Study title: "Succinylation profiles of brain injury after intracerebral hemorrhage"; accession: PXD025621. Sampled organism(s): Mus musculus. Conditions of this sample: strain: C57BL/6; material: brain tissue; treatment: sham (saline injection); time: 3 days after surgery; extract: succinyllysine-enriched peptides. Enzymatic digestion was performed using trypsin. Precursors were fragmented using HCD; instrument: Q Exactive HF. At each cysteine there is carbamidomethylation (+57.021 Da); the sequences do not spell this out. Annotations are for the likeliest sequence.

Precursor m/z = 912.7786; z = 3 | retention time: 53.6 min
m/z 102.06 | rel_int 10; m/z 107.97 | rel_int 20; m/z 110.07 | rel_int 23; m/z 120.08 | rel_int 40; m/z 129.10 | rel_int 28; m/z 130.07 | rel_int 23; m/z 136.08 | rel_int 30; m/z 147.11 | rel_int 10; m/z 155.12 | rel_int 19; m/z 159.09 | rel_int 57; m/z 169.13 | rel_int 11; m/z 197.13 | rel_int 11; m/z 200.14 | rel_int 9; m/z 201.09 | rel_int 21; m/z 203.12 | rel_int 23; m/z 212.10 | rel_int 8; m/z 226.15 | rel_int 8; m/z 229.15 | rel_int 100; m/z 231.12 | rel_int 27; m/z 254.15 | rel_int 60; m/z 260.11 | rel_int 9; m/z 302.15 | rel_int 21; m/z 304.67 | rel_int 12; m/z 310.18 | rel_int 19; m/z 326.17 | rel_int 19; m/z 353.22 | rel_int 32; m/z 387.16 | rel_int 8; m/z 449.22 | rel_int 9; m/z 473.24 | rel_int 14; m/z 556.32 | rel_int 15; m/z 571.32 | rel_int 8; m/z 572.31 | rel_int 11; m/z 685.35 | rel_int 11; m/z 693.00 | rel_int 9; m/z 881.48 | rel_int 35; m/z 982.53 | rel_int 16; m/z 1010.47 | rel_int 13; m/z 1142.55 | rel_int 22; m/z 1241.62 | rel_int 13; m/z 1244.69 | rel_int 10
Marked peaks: y1 (147.11), y2 (310.18), y4 (556.32), y5 (685.35), y7 (881.48), y8 (982.53), y9 (1142.55), y10 (1241.62), b2 (231.12), b3 (302.15), b4 (449.22), b9 (1010.47), y1-18 (129.10), a2 (203.12), internal-PV-28 (169.13), internal-PV (197.13), internal-AE (201.09), internal-VC (260.11), internal-PVE (326.17), internal-WAE (387.16), internal-PVEF (473.24), internal-PVEFV (572.31), immonium E (102.06), immonium F (120.08), immonium Y (136.08), immonium W (159.09)
Putative IDs:
  VMAFVNYNAWAEVVCTPVEFVYK, probability 99%
Modifications: only the fixed ones
Elemental formula: C129H186N28O34S2
Precursor error: +0.4 ppm
Matched intensity: 60%
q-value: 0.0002
Observed mass: 2735.314 Da
Residues the ladder does not order: V1-M2, V5-A9, W10-V13, P17-V18, F20-V21